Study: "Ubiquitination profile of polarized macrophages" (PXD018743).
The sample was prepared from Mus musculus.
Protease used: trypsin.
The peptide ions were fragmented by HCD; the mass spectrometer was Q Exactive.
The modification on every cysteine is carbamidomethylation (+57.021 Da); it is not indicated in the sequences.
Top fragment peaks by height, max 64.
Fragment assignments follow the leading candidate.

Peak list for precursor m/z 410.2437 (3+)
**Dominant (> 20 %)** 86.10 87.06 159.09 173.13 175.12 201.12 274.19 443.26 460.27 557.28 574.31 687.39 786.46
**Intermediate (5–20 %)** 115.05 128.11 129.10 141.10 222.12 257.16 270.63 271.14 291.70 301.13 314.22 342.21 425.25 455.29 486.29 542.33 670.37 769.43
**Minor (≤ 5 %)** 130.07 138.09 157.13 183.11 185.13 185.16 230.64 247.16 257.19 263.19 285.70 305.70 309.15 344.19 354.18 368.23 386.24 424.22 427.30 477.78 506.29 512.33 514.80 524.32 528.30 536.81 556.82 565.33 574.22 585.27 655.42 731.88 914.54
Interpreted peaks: 175.12: y1 +R | 274.19: y2 +V | 460.27: y3 +W | 230.64: y3(2+) | 574.31: y4 +N | 687.39: y5 +L | 786.46: y6 +V | 514.80: y7(2+) +K[GG] | 565.33: y8(2+) +T | 201.12: b2 +VT | 443.26: b3 +K[GG] | 542.33: b4 +V | 655.42: b5 +L | 257.16: y2-NH3 | 222.12: y3-NH3(2+) | 557.28: y4-NH3 | 670.37: y5-NH3 | 769.43: y6-NH3 | 506.29: y7-NH3(2+) | 556.82: y8-NH3(2+) | 183.11: b2-H2O | 425.25: b3-H2O | 524.32: b4-H2O | 173.13: a2 | 301.13: int(NW) | 314.22: int(K[GG]V-CO) | 342.21: int(K[GG]V) | 344.19: int(TK[GG]) | 455.29: int(K[GG]VL) | 86.10: immonium L/I | 87.06: immonium N | 159.09: immonium W
Rank 1: VTK[GG]VLNWVR (99%)
Formula: C56H93N17O14
Calculated mass: 1227.7088 Da
Precursor mass error: +0.4 ppm
Bonds covered: 8 of 8
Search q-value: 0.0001
Organism: Mus musculus
Neutral mass: 1227.709 Da
Stretches of unproven order: none